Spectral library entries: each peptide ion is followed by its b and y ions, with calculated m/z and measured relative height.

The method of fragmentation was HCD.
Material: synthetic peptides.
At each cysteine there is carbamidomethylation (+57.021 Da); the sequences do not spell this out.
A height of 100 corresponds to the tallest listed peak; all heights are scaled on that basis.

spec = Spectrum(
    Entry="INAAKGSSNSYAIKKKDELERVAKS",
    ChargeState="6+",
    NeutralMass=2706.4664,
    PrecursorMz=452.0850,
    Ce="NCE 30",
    msms={
    106.050: (22, "y1"),
    228.134: (18, "b2"),
    234.145: (8, "y2"),
    280.679: (3, "y5^2"),
    299.171: (6, "b3"),
    305.182: (3, "y3"),
    370.208: (1, "b4"),
    392.219: (1, "y10^3"),
    401.743: (6, "y7^2"),
    404.250: (1, "y4"),
    422.220: (3, "b9^2"),
    434.917: (3, "y11^3"),
    465.736: (2, "b10^2"),
    466.264: (14, "y8^2"),
    477.616: (22, "y12^3"),
    498.303: (2, "b5"),
    515.310: (28, "y13^3"),
    523.777: (9, "y9^2"),
    538.989: (100, "y14^3"),
    555.325: (2, "b6"),
    560.352: (3, "y5"),
    587.825: (18, "y10^2"),
    593.344: (41, "y15^3"),
    622.355: (38, "y16^3"),
    651.872: (27, "y11^2"),
    660.369: (8, "y17^3"),
    689.380: (16, "y18^3"),
    689.394: (16, "y6"),
    715.920: (27, "y12^2"),
    718.390: (4, "y19^3"),
    737.397: (11, "y20^3"),
    772.462: (9, "y13^2"),
    802.478: (4, "y7"),
    807.981: (15, "y14^2"),
    843.432: (2, "b9"),
    889.512: (4, "y15^2"),
    931.521: (3, "y8"),
    1033.566: (2, "y18^2"),
    1046.548: (6, "y9"),
    1174.643: (3, "y10"),
    1302.738: (1, "y11")
}
)

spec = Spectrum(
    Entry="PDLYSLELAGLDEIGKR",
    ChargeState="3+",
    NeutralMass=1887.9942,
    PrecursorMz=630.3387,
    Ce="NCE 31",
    msms={
    175.119: (13, "y1"),
    213.087: (84, "b2"),
    237.163: (2, "y4^2"),
    301.685: (5, "y5^2"),
    303.214: (3, "y2"),
    326.171: (55, "b3"),
    359.198: (9, "y6^2"),
    360.235: (23, "y3"),
    415.740: (12, "y7^2"),
    444.251: (32, "y8^2"),
    473.319: (18, "y4"),
    479.769: (34, "y9^2"),
    489.234: (15, "b4"),
    536.311: (19, "y10^2"),
    576.266: (13, "b5"),
    600.833: (20, "y11^2"),
    602.362: (24, "y5"),
    657.375: (17, "y12^2"),
    689.350: (11, "b6"),
    700.891: (60, "y13^2"),
    717.389: (59, "y6"),
    782.422: (57, "y14^2"),
    818.393: (52, "b7"),
    830.473: (21, "y7"),
    838.965: (43, "y15^2"),
    887.495: (100, "y8"),
    896.478: (39, "y16^2"),
    931.477: (13, "b8"),
    958.532: (55, "y9"),
    1002.514: (3, "b9"),
    1059.536: (8, "b10"),
    1071.616: (17, "y10"),
    1200.658: (9, "y11"),
    1287.647: (2, "b12"),
    1313.742: (2, "y12"),
    1400.774: (4, "y13"),
    1416.689: (1, "b13")
}
)

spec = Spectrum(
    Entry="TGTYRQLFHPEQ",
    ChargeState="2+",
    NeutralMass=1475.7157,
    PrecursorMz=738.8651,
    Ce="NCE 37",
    msms={
    147.076: (56, "y1"),
    159.076: (4, "b2"),
    260.124: (5, "b3"),
    276.119: (20, "y2"),
    354.177: (2, "b6^2"),
    373.172: (96, "y3"),
    410.719: (3, "b7^2"),
    484.253: (1, "b8^2"),
    510.231: (7, "y4"),
    552.783: (15, "b9^2"),
    579.289: (22, "b5"),
    601.309: (4, "b10^2"),
    665.831: (9, "b11^2"),
    707.347: (16, "b6"),
    820.431: (32, "b7"),
    898.442: (2, "y7"),
    967.500: (100, "b8"),
    1104.558: (98, "b9"),
    1217.606: (1, "y9")
}
)

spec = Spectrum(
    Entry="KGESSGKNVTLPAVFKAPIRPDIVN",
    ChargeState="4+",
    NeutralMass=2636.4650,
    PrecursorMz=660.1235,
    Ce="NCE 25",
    msms={
    133.061: (100, "y1"),
    186.124: (15, "b2"),
    232.129: (7, "y2"),
    315.166: (10, "b3"),
    394.698: (15, "b8^2"),
    444.233: (51, "b9^2"),
    462.269: (11, "y8^2"),
    494.757: (16, "b10^2"),
    548.642: (8, "b16^3"),
    551.299: (44, "b11^2"),
    572.321: (84, "b17^3"),
    635.369: (17, "y11^2"),
    642.367: (9, "b19^3"),
    655.382: (21, "y18^3"),
    674.347: (36, "b7"),
    684.878: (48, "b14^2"),
    758.412: (49, "b15^2"),
    765.094: (32, "b22^3"),
    768.948: (45, "y14^2"),
    802.788: (79, "b23^3"),
    822.459: (24, "b16^2"),
    826.478: (19, "y7"),
    835.811: (84, "b24^3"),
    837.131: (19, "y24^3"),
    857.978: (28, "b17^2"),
    876.014: (59, "y16^2"),
    887.458: (11, "b9"),
    923.531: (63, "y8"),
    925.549: (21, "y17^2"),
    994.568: (24, "y9"),
    1101.590: (11, "b11")
}
)

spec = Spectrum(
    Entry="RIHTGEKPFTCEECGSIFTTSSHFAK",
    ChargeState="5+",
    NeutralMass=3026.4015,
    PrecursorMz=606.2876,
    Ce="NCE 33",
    msms={
    147.113: (33, "y1"),
    204.129: (17, "b3^2"),
    218.150: (16, "y2"),
    226.119: (14, "y6^3"),
    254.653: (9, "b4^2"),
    270.192: (11, "b2"),
    338.674: (7, "y6^2"),
    347.685: (7, "b6^2"),
    365.218: (28, "y3"),
    380.201: (5, "y10^3"),
    389.198: (19, "y7^2"),
    389.880: (7, "b10^3"),
    407.251: (44, "b3"),
    411.733: (16, "b7^2"),
    428.219: (5, "y12^3"),
    439.722: (23, "y8^2"),
    443.224: (18, "b11^3"),
    486.238: (37, "b12^3"),
    502.277: (28, "y4"),
    508.299: (8, "b4"),
    513.256: (29, "y9^2"),
    529.252: (39, "b13^3"),
    533.793: (15, "b9^2"),
    567.591: (8, "y15^3"),
    584.317: (24, "b10^2"),
    589.309: (35, "y5"),
    601.603: (7, "b15^3"),
    613.314: (6, "y11^2"),
    630.614: (8, "b16^3"),
    641.825: (13, "y12^2"),
    664.332: (36, "b11^2"),
    676.341: (69, "y6"),
    694.363: (36, "b6"),
    721.840: (13, "y13^2"),
    728.854: (54, "b12^2"),
    777.389: (100, "y7"),
    793.375: (76, "b13^2"),
    822.458: (23, "b7"),
    878.437: (96, "y8"),
    901.901: (27, "b15^2"),
    945.417: (35, "b16^2"),
    1001.959: (7, "b17^2"),
    1025.505: (63, "y9")
}
)

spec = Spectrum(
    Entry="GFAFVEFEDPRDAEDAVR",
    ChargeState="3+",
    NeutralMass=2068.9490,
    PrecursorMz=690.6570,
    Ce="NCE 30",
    msms={
    175.119: (3, "y1"),
    205.097: (22, "b2"),
    276.134: (22, "b3"),
    345.224: (6, "y3"),
    423.203: (5, "b4"),
    460.251: (2, "y4"),
    514.760: (100, "y9^2"),
    522.271: (2, "b5"),
    572.273: (3, "y10^2"),
    636.794: (3, "y11^2"),
    651.314: (1, "b6"),
    660.331: (2, "y6"),
    710.329: (16, "y12^2"),
    774.850: (37, "y13^2"),
    775.358: (27, "y7"),
    824.384: (38, "y14^2"),
    897.918: (24, "y15^2"),
    933.437: (16, "y16^2"),
    1028.512: (2, "y9")
}
)